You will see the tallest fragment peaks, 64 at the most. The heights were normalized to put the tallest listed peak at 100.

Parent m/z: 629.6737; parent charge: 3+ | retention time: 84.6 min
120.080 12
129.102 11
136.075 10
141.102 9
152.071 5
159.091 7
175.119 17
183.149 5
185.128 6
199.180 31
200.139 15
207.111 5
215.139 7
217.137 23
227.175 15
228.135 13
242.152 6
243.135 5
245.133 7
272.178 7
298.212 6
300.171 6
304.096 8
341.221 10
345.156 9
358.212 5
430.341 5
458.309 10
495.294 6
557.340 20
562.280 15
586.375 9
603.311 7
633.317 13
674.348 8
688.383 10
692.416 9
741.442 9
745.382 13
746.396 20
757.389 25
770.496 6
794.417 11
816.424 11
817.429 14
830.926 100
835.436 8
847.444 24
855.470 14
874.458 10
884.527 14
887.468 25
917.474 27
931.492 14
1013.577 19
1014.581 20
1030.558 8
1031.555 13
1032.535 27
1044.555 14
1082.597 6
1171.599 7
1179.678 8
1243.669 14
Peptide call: LLFWRPSSGPLALNC[Carbamidomethyl]R (almost certain, 99%)
Modifications: carbamidomethylation on C15 | Chemical formula: C86H135N25O21S | Monoisotopic mass: 1885.9985 Da | Explained intensity: 36% | Cleavages seen: 9 of 15
Peaks accounted for: 120.080 F immonium, 159.091 W immonium, 175.119 y1+, 199.180 a2+, 227.175 b2+, 298.212 internal LAL, 562.280 y4+, 633.317 y5+, 746.396 y6+, 757.389 y13++, 830.926 y14++, 887.468 y15++, 1044.555 b9+, 1171.599 y11+

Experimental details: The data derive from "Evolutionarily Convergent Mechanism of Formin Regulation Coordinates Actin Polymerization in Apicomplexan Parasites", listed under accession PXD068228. Sampled organism(s): Toxoplasma gondii ME49. The sample: strain: ME49; extract: in-gel tryptic digest. Peptides were generated by digestion with trypsin. Data were collected on Orbitrap Eclipse.